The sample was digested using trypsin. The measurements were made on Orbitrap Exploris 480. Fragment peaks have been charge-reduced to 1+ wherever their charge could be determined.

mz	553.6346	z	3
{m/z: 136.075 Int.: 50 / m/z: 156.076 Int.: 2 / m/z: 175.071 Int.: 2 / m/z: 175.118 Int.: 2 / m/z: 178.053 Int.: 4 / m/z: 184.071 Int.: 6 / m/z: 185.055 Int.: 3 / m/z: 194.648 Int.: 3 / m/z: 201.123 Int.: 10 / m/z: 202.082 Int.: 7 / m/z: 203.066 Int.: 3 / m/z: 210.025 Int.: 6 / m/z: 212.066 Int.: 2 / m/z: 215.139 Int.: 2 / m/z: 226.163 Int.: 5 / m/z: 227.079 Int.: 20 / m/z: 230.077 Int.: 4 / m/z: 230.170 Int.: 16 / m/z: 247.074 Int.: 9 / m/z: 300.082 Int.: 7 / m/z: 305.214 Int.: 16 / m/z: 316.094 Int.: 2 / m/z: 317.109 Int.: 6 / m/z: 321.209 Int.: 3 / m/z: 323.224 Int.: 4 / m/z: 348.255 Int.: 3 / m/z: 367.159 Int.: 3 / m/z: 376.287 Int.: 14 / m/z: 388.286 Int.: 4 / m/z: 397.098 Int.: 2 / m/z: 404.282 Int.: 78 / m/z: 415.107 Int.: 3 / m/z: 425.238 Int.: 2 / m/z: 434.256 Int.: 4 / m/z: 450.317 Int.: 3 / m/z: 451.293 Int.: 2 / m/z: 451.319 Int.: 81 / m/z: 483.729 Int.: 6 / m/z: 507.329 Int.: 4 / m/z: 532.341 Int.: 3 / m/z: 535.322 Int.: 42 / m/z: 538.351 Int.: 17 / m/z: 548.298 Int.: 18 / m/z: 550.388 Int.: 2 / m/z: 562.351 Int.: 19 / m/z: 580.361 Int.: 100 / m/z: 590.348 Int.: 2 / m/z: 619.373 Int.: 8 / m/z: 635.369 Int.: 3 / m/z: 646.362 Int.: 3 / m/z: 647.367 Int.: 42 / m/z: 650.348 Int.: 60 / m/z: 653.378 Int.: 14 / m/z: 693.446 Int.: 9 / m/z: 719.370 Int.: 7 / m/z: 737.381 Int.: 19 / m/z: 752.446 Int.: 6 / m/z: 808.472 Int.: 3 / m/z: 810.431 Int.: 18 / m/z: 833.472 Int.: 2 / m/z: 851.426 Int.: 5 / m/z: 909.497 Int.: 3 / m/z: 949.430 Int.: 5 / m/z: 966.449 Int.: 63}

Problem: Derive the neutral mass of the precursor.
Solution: 1657.882 Da, from (m/z − 1.00728) × 3.

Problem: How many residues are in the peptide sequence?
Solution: Residue count: 9.

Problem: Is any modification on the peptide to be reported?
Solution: Reportable modification: yes; a TMTpro tag on the N-terminus and a TMTpro tag on K9.

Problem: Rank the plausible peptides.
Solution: (+304.21)-VMDSNDIEK(+304.21), probability 0.99

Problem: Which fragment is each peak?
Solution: 451.319: y1; 226.163: y1^2; 580.361: y2; 693.446: y3; 808.472: y4; 404.282: b1; 535.322: b2; 650.348: b3; 737.381: b4; 851.426: b5; 966.449: b6; 562.351: y2-H2O; 719.370: b4-H2O; 949.430: b6-NH3; 376.287: a1; 507.329: a2; 175.071: int. DS-CO; 184.071: int. SN-H2O; 185.055: int. DS-H2O; 202.082: int. SN; 203.066: int. DS; 230.077: int. ND; 247.074: int. MD; 317.109: int. DSN; 305.214: whole tag